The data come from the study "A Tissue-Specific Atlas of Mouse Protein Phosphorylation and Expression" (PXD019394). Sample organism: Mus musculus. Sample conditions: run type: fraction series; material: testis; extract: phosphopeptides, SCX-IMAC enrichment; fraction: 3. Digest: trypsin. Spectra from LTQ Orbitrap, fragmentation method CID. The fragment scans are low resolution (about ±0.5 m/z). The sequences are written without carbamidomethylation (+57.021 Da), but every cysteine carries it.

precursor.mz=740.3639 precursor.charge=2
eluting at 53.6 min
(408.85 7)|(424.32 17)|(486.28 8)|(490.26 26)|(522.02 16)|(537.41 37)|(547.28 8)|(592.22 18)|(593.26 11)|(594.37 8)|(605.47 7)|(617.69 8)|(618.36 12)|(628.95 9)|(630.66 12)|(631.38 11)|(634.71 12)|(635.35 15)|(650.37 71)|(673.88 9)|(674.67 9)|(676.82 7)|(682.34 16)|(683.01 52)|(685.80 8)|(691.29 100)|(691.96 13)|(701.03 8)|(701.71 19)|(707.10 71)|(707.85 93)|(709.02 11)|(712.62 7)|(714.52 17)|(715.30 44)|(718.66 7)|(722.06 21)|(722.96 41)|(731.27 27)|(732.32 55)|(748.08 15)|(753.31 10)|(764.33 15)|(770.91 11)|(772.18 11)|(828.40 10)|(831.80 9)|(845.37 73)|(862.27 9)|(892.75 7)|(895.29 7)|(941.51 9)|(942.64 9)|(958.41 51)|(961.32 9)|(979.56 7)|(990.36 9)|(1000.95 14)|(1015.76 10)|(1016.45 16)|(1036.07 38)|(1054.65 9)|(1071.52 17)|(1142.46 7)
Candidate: GIS[+79.9663]ALLLNQGNGDK
Match probability: 99%
PTMs: phosphorylation on S3
Elemental formula: C59H103N18O24P
Calculated mass: 1478.7130 Da
Matched intensity: 43%
Cleavages seen: 7 of 13
Residues the ladder does not order: G1-S3, G10-K14
Fragment annotation: {"490.26": "y5", "537.41": "b6-H3PO4", "618.36": "y6", "635.35": "b6", "650.37": "b7-H3PO4", "691.29": "precursor-H3PO4^2", "715.30": "y7-NH3", "731.27": "precursor-H2O^2", "732.32": "y7", "764.33": "b8-H3PO4", "845.37": "y8", "862.27": "b8", "958.41": "y9", "990.36": "b9", "1071.52": "y10", "1142.46": "y11"}